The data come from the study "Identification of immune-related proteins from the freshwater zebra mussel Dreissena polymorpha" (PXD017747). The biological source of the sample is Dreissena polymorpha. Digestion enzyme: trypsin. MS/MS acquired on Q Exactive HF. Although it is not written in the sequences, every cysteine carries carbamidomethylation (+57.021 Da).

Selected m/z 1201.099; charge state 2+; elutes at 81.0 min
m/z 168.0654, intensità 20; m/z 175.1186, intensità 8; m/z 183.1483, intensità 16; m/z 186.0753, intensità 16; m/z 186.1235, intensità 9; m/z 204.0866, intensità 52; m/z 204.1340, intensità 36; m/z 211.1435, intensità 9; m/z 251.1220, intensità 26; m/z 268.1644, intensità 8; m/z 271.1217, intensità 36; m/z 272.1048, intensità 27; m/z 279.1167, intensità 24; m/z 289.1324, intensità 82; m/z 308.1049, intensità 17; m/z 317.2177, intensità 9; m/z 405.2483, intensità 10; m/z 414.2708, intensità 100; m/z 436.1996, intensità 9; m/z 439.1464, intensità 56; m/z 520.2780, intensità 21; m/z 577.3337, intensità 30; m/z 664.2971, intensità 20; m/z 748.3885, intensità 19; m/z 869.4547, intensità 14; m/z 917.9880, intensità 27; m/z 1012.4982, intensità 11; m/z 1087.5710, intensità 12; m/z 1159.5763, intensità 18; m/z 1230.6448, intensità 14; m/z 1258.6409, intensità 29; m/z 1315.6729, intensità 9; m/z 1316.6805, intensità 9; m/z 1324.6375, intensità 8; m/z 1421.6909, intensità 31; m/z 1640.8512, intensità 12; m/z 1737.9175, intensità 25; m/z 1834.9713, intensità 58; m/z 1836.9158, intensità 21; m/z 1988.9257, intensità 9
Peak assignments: y2 +GK at 204.1340, y3 +I at 317.2177, y4 +P at 414.2708, y5 +Y at 577.3337, y9 at 1087.5710, y11 +LD at 1315.6729, y14 +PID at 1640.8512, y15 +P at 1737.9175, y15(2+) at 869.4547, y16 +P at 1834.9713, y16(2+) at 917.9880, b2 +MF at 279.1167, b3 +C at 439.1464, b5 +KP at 664.2971, y2-H2O at 186.1235, a2 at 251.1220, int. PI-CO at 183.1483, int. PI at 211.1435, int. PIG at 268.1644, int. CK at 289.1324, int. FC at 308.1049, int. PPPI at 405.2483, int. FCK at 436.1996, int. PPPID at 520.2780, y11+i at 1316.6805
Top hit: MFCKPPPIDLDTYFVYPIGK
Conf.: 0.99
Calculated monoisotopic mass: 2400.1898 Da
Share of listed intensity explained: 67%
Cleavages seen: 11 of 19
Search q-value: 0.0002
Taxon: Dreissena polymorpha
Stretches of unproven order: M1-F2, P7-D9, L10-D11, T12-V15, G19-K20